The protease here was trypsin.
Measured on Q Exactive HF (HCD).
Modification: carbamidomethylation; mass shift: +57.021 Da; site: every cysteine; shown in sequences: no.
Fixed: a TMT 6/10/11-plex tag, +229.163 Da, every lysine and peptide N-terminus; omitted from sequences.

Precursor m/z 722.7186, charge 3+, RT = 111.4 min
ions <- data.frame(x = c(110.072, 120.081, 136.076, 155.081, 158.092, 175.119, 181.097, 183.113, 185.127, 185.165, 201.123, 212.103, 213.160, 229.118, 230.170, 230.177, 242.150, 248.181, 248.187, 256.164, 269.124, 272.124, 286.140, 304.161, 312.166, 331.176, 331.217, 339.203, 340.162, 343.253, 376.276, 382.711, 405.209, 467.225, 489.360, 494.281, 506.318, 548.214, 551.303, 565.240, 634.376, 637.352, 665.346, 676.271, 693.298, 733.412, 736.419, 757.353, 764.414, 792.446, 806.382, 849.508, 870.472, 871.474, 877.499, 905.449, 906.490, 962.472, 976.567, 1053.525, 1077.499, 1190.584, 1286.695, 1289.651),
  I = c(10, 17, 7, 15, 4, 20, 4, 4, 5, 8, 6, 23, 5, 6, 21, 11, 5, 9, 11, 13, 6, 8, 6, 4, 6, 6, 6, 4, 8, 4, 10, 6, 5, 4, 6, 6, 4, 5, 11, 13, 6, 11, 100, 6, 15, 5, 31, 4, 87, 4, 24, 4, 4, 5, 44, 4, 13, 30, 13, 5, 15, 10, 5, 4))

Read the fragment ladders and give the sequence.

The precursor ion at m/z 722.7186 carries charge 3+, so its neutral mass is 2165.134 Da.

The y ions, taken from the C-terminus, build up from water plus a proton (19.018):
y1 175.119: +156.101 = R
y2 304.161: +129.042 = E
y3 405.209: +101.048 = T
y4 565.240: +160.031 = C(+57.02)
y5 693.298: +128.058 = Q
y6 806.382: +113.084 = L/I
y7 905.449: +99.067 = V
y8 962.472: +57.023 = G
y9 1077.499: +115.027 = D
y10 1190.584: +113.085 = L/I
y11 1289.651: +99.067 = V
MH+ exceeds the last y ion by 876.49, corresponding to a gap, left open

Stepping through the b ions from the N-terminus, beginning from a proton (1.007):
b1 331.217: +330.210 = T with the terminal +229.16
b2 494.281: +163.064 = Y
b3 551.303: +57.022 = G
b4 665.346: +114.043 = N
b5 764.414: +99.068 = V
b6 877.499: +113.085 = L/I
b7 976.567: +99.068 = V

We match the spectrum to TYGNVLVLDGVIQCTER, calculated mass 2165.135 Da. The ladders do not distinguish L from I.

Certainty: 0.99
Peak identities: Imm-Y at 136.076 | y1-17 at 158.092 | y1 at 175.119 | int(VL-28) at 185.165 | int(LD-28) at 201.123 | int(VL) at 213.160 | int(LD) at 229.118 | tag ion at 230.170 | int(IQ) at 242.150 | int(DGV) at 272.124 | int(LDG) at 286.140 | y2 at 304.161 | b1 at 331.217 | y3 at 405.209 | b2 at 494.281 | y4-17 at 548.214 | b3 at 551.303 | y4 at 565.240 | a4 at 637.352 | b4 at 665.346 | y5-17 at 676.271 | y5 at 693.298 | a5 at 736.419 | b5 at 764.414 | y6 at 806.382 | a6 at 849.508 | b6 at 877.499 | y7 at 905.449 | y8 at 962.472 | b7 at 976.567 | y9 at 1077.499 | y10 at 1190.584 | y11 at 1289.651